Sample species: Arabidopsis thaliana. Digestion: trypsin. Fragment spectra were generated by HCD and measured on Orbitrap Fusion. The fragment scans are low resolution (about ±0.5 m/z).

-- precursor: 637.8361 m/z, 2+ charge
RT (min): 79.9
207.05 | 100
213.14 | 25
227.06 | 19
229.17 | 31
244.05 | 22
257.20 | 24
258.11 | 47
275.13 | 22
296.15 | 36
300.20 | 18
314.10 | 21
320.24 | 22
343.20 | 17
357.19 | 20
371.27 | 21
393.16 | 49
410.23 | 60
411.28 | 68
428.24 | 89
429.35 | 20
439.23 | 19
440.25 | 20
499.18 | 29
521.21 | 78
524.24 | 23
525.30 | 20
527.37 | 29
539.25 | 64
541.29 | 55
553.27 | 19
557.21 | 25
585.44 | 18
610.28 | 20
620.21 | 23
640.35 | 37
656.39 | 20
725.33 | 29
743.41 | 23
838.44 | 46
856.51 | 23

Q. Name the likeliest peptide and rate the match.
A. AADLGVESIVIGM - 99%

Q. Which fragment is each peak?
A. 207.05: y2, 320.24: y3, 258.11: b3, 371.27: b4, 428.24: b5, 527.37: b6, 656.39: b7, 743.41: b8, 856.51: b9, 410.23: b5-18, 725.33: b8-18, 838.44: b9-18, 343.20: a4, 429.35: b5 isotope